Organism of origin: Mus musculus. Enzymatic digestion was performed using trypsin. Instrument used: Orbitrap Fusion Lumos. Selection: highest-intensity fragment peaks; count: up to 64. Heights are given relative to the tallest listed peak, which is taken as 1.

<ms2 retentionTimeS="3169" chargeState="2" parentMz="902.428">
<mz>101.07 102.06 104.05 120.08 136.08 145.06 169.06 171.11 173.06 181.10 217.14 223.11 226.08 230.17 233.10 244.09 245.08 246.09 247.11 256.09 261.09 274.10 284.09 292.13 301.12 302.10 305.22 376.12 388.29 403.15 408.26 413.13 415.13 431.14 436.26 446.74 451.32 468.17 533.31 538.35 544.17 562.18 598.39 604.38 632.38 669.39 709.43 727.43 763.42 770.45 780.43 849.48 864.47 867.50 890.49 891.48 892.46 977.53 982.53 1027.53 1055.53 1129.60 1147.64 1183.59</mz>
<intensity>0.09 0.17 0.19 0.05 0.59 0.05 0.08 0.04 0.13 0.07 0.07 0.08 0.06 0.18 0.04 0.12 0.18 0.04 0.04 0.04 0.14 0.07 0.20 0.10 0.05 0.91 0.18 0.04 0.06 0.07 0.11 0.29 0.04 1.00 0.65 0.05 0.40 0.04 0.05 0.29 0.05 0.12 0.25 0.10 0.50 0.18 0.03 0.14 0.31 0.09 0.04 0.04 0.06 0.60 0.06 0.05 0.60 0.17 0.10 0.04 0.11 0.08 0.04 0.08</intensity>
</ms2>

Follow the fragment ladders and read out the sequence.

The precursor ion (m/z 902.428, charge 2+) has a neutral mass of 1802.841 Da.

Series: y; read from: C-terminus; start: water plus a proton (19.018):
y1 451.32: +432.30 = K(+304.21)
y2 538.35: +87.03 = S
y3 669.39: +131.04 = M
y4 770.45: +101.06 = T
y5 867.50: +97.05 = P
y6 982.53: +115.03 = D
y7 1129.60: +147.07 = F
Gap from the last y ion to MH+: 674.25 = a stretch of undetermined residues

b series, read from the N-terminus, starting from a proton (1.007):
b? 302.10: +301.09 = maybe D + W; order not shown
b? 431.14: +129.04 = E
b? 562.18: +131.04 = M

The complement of y 1129.60 lies 113.08 from b 562.18: L/I

That gives {301.09}EMLFDPTMSK(+304.21); these steps do not settle the rest. L stands for leucine or isoleucine, which have the same mass.

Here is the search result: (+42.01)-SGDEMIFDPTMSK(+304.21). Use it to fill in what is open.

301.09 = (+42.01)-SGD (calculated 301.091)
Total: 1802.839 Da calculated, 1802.841 Da from the precursor.

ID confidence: high
Ions assigned: 451.32 (y1); 538.35 (y2); 669.39 (y3); 770.45 (y4); 867.50 (y5); 982.53 (y6); 1129.60 (y7); 302.10 (b3); 431.14 (b4); 562.18 (b5); 849.48 (y5-H2O); 169.06 (b2-H2O); 284.09 (b3-H2O); 413.13 (b4-H2O); 544.17 (b5-H2O); 102.06 (a1); 274.10 (a3); 403.15 (a4); 145.06 (internal GD-CO); 173.06 (internal GD); 233.10 (internal TM); 245.08 (internal DE); 261.09 (internal EM); 376.12 (internal DEM); 104.05 (imm. M); 120.08 (imm. F); 305.22 (tag ion)
Likely co-fragmented peptide: (+304.21)-MPVMEYQMNEGISYEFK(+304.21) (3+, m/z 902.12): 533.31 (b2); 598.39 (y2); 632.38 (b3); 727.43 (y3); 763.42 (b4); 890.49 (y4); 892.46 (b5); 977.53 (y5); 1055.53 (b6); 1147.64 (y7); 1183.59 (b7)